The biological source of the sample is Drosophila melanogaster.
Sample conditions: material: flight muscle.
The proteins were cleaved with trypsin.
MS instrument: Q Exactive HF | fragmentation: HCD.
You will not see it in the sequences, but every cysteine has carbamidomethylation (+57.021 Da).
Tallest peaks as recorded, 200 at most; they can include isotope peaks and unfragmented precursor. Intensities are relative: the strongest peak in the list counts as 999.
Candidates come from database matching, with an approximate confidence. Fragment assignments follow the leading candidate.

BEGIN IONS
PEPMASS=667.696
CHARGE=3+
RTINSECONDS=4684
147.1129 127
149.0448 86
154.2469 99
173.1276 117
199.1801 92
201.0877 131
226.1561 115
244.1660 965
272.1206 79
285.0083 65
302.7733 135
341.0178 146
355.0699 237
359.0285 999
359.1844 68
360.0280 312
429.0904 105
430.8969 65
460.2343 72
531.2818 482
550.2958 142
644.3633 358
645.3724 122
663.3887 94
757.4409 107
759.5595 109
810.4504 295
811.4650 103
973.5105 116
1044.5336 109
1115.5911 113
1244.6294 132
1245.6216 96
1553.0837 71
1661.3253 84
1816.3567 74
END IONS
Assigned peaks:
y1: 147.1129
b2: 201.0877
y2-H2O: 226.1561
y2: 244.1660
y4: 460.2343
y5: 531.2818
b5: 550.2958
y6: 644.3633
y6 isotope: 645.3724
b6: 663.3887
y7: 757.4409
b7: 810.4504
b8: 973.5105
b9: 1044.5336
b10: 1115.5911
b11: 1244.6294
Best candidate: EAIHVLFYAAELIATDPK - 0.99
PTMs: none; Formula: C94H145N21O27; Matched intensity: 53%; Bond coverage: 13 of 17; Observed mass: 2000.066 Da; Stretches of unproven order: E1-A2, I3-V5, T15-D16